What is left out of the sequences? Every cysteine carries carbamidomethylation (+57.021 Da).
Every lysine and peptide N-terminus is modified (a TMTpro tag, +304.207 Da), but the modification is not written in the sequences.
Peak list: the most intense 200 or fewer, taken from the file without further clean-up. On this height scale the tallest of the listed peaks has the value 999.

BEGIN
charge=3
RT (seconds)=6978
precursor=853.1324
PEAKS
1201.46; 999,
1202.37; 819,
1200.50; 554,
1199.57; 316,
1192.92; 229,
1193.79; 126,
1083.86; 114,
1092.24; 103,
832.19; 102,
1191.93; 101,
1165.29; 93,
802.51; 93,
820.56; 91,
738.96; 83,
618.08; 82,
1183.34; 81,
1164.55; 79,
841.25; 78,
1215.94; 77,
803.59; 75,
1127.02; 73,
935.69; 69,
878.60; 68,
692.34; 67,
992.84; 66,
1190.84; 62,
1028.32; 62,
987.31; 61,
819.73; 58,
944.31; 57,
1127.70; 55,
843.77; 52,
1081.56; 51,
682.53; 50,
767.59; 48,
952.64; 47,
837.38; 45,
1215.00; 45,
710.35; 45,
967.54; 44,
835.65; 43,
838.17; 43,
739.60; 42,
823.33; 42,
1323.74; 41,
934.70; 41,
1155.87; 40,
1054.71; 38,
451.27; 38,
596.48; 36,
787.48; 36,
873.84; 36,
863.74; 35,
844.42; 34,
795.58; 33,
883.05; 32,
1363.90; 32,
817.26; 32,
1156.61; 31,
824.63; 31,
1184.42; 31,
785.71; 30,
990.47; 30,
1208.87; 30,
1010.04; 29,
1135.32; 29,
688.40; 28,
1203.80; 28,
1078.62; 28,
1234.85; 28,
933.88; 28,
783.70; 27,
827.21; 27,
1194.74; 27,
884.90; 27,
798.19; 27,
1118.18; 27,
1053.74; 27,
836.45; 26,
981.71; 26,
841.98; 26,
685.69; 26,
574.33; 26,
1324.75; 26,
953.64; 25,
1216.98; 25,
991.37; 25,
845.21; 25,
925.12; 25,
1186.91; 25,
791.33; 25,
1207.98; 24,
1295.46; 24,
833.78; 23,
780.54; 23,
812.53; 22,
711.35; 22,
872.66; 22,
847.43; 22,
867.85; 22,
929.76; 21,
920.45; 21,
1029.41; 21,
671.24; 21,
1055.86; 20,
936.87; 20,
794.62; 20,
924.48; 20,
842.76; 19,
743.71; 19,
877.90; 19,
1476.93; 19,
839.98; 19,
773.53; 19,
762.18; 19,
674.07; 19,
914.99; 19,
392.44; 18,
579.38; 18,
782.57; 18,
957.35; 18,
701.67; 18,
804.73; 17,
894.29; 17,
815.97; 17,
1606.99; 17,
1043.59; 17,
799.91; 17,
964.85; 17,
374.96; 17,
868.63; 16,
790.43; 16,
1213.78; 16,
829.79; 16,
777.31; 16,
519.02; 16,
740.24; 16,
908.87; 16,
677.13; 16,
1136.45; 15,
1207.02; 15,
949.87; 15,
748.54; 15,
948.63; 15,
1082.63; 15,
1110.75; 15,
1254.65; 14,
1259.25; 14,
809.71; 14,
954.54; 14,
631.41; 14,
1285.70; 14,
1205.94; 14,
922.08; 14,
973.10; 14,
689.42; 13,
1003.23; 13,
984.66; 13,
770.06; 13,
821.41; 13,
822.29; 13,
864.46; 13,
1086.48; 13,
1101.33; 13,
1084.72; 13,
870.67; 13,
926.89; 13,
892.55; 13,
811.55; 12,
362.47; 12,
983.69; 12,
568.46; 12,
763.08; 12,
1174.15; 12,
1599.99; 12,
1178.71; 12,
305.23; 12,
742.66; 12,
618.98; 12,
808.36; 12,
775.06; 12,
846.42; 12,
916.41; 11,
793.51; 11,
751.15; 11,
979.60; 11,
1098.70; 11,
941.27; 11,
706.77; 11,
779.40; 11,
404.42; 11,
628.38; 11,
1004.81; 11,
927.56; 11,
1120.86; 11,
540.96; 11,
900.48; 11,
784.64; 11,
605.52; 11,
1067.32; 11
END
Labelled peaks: y_5 574.33; y_6 688.40; y_7 802.51; y_8 1234.85; y_8 2+ 618.08; y_9 1363.90; y_10 2+ 738.96; y_14 2+ 981.71; y_16 2+ 1083.86; b_3 596.48; b_4 710.35; b_5 823.33; b_6 952.64; b_7 1081.56; b_9 1323.74; b_14 2+ 1092.24; b_16 2+ 1191.93; b_16-H2O 2+ 1183.34; y_6 isotope 689.42; b_4 isotope 711.35; b_6 isotope 953.64; b_7 isotope 1082.63; b_9 isotope 1324.75
Putative peptide: SGFNLEELEKNNAQSIR, firm
PTMs: only the fixed ones
Elemental formula: C98[13C]14H183N27[15N]4O36
Monoisotopic mass: 2556.3793 Da
Matched intensity: 13%
Cleavages seen: 13 of 16
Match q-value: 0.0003
From protein: Guanine nucleotide-binding protein-like 3 (GNL3, Q9BVP2)
Taxon: Homo sapiens
Observed mass: 2556.375 Da

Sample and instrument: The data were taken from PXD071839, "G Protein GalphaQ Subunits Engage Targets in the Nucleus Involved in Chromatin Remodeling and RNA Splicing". Species: Homo sapiens. Recorded for this sample: strain: HEK293A; material: cells; extract: streptavidin pulldown of biotinylated proteins; multiplexed conditions: Galphaq(Q209L)-TurboID, Galphaq(wild type)-TurboID, TurboID-CaaX control. Proteolysis was carried out with trypsin. How were the spectra acquired? On Orbitrap Fusion, using CID. Expect fragment mass errors of up to 0.5 m/z.